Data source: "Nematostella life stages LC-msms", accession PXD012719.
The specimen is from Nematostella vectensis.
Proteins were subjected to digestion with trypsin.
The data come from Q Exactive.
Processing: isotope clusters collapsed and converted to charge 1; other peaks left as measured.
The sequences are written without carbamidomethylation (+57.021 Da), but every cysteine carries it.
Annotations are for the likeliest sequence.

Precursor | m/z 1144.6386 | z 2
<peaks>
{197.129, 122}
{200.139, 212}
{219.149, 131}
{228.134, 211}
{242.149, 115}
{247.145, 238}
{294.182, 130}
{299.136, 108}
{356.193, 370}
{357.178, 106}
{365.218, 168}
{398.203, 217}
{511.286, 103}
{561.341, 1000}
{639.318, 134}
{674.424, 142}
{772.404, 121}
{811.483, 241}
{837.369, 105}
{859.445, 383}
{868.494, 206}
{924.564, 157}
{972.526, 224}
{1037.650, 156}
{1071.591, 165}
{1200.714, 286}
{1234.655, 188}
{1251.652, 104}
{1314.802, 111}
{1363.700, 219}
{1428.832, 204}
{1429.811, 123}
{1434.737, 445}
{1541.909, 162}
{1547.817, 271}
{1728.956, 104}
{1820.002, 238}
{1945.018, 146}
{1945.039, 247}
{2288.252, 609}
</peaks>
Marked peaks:
294.182 y2
365.218 y3
561.341 y5
674.424 y6
811.483 y7
924.564 y8
1037.650 y9
1200.714 y10
1428.832 y12
1541.909 y13
1820.002 y15
228.134 b2
356.193 b3
1071.591 b18 2+
200.139 a2
197.129 int(PV)
242.149 int(LQ)
357.178 int(QLD)
Rank 1: NLQLDYLDLYLIHIPVAFK
Estimated probability: 99%
Chemical formula: C111H170N24O28
Monoisotopic mass: 2287.2616 Da
Share of listed intensity explained: 48%
Source protein: NADP-dependent oxidoreductase domain-containing protein (NEMVEDRAFT_v1g190239, A7SIT3)
Location: 102-120
Neutral mass: 2287.263 Da
Order not shown by the fragments: N1-L2, D5-Y6, D8-L9, P15-V16